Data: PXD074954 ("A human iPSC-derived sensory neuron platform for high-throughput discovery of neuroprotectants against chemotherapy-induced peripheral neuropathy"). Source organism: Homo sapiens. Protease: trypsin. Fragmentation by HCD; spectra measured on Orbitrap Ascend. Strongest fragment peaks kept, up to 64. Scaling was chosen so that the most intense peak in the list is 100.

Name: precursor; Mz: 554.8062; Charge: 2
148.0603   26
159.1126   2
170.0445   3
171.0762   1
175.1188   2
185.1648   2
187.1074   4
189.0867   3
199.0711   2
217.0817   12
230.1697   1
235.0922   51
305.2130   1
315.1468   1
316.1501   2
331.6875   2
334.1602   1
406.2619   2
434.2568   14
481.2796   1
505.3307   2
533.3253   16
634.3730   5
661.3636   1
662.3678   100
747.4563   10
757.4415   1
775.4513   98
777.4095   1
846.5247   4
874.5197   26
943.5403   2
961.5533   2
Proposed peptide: [+304.2071]-EVELVSE (99%)
Mods: a TMTpro tag on the N-terminus
Calculated mass: 1107.5984 Da
Error: -0.5 ppm
Share of listed intensity explained: 95%
Backbone bonds with an ion: 6 of 6
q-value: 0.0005
Protein match: H/ACA ribonucleoprotein complex subunit DKC1 (DKC1, O60832)
Species: Homo sapiens
Precursor neutral mass: 1107.598 Da
Marked peaks:
  148.06 y1
  235.09 y2
  334.16 y3
  434.26 b1
  533.33 b2
  662.37 b3
  775.45 b4
  874.52 b5
  961.55 b6
  217.08 y2-H2O
  316.15 y3-H2O
  757.44 b4-H2O
  943.54 b6-H2O
  406.26 a1
  505.33 a2
  634.37 a3
  747.46 a4
  846.52 a5
  159.11 int VS-CO
  187.11 int VS
  305.21 intact tag